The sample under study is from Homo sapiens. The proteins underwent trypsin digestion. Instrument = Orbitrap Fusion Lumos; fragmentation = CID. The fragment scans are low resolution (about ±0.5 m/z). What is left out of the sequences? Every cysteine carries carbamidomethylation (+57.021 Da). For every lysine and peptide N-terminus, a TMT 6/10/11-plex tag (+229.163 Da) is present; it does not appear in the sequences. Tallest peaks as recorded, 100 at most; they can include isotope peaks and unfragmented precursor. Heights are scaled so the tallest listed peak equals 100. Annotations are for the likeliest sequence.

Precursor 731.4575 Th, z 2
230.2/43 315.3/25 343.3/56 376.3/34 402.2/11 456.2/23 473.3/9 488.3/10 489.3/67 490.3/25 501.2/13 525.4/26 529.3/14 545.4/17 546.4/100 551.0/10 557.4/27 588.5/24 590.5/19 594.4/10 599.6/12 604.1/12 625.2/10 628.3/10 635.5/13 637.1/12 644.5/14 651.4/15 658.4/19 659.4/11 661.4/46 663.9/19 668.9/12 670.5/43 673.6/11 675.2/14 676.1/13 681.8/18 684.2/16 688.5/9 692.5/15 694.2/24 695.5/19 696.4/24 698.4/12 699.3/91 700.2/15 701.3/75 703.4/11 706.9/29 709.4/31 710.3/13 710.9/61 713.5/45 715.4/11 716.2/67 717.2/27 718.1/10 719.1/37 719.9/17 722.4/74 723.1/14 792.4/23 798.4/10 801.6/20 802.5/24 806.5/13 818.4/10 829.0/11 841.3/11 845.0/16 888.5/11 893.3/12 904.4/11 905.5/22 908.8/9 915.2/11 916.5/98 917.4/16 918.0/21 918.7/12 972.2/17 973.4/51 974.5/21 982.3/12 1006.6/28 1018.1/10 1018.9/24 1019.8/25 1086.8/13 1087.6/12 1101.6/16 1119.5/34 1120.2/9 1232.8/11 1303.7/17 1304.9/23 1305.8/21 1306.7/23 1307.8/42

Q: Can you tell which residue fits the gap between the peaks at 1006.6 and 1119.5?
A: Subtraction gives 112.9, which matches the residue mass of leucine or isoleucine (L/I) (113.1).

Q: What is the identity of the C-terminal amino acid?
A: Lysine, symbol K.

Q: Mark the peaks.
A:
* 315.3 = a1
* 343.3 = b1
* 376.3 = y1
* 456.2 = b2
* 489.3 = y2
* 490.3 = y2 isotope
* 529.3 = a3 or y3-NH3
* 546.4 = y3
* 557.4 = b3
* 661.4 = y4
* 670.5 = b4
* 722.4 = p-H2O++
* 792.4 = y5
* 801.6 = b5
* 888.5 = y6-NH3 or a6
* 905.5 = y6
* 916.5 = b6
* 917.4 = b6 isotope
* 973.4 = b7
* 974.5 = b7 isotope
* 1006.6 = y7
* 1119.5 = y8

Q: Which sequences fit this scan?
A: {"LLTLMDGLK": 0.99}

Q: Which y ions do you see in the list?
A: y1, y2, y3, y4, y5, y6, y7 and y8.

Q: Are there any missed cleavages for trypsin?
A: It has none.